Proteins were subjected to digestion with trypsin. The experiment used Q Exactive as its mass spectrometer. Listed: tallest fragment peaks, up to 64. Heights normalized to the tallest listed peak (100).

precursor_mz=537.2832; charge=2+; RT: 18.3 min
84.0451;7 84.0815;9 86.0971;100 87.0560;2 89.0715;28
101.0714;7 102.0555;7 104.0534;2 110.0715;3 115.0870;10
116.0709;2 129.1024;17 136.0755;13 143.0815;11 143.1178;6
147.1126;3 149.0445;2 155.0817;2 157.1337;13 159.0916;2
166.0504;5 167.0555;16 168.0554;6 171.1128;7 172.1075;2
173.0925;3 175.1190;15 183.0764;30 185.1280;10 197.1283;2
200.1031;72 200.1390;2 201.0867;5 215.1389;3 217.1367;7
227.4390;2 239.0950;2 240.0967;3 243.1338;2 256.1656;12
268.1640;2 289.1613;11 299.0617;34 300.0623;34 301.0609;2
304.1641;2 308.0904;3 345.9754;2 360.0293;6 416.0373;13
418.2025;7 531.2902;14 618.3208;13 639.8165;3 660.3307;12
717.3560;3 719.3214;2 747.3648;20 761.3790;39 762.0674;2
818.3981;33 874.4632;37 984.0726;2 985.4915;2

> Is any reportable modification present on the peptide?
Negative.

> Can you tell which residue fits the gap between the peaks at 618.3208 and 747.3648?
The gap is 129.0440, which matches glutamate (E), residue mass 129.0426.

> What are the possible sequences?
AAIAESLNER - 0.99

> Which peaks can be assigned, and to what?
| m/z | ion |
|---|---|
| 86.0971 | immonium L/I |
| 818.3981 | y7 |
| 747.3648 | y6 |
| 175.1190 | y1 |
| 531.2902 | y4 |
| 618.3208 | y5 |
| 256.1656 | b3 |
| 143.0815 | b2 |
| 115.0870 | a2 |
| 418.2025 | y3 |
| 102.0555 | immonium E |
| 84.0451 | immonium E-H2O |
| 87.0560 | immonium N |
| 985.4915 | y9-NH3 |
| 304.1641 | y2 |